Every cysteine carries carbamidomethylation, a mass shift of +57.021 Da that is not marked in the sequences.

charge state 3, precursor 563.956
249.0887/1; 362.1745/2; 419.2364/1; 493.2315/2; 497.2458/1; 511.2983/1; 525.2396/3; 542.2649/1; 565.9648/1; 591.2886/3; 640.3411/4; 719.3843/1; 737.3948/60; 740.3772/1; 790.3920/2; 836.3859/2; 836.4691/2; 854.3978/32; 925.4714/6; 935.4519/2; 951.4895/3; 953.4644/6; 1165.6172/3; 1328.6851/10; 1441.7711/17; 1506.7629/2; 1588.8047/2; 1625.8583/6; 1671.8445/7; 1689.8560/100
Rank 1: TM(ox)IYK(hib)DVPENLHK (strong)
Modifications: oxidation on M2 and hydroxyisobutyrylation on K5; Elemental formula: C75H120N18O24S; Calculated mass: 1688.8444 Da; Explained intensity: 92%; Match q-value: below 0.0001; Protein's organism: Mus musculus; Observed mass: 1688.846 Da
Peaks accounted for: 249.0887 -> b2, 362.1745 -> b3, 493.2315 -> int(YK(hib)D), 497.2458 -> a4, 511.2983 -> y4, 525.2396 -> b4, 591.2886 -> int(PENLH), 640.3411 -> y5, 719.3843 -> y6-H2O, 737.3948 -> y6, 836.3859 -> b6-H2O, 836.4691 -> y7, 854.3978 -> b6, 925.4714 -> a7, 935.4519 -> b7-H2O, 951.4895 -> y8, 953.4644 -> b7, 1165.6172 -> y9, 1328.6851 -> y10, 1441.7711 -> y11, 1588.8047 -> y12, 1689.8560 -> prec

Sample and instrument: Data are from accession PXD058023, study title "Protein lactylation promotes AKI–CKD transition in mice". Sample: Mus musculus. The sample: material: kidney. Proteins were subjected to digestion with trypsin. MS used: timsTOF Pro. The peak lists were processed by MaxQuant, which moves fragments of known charge to their 1+ m/z.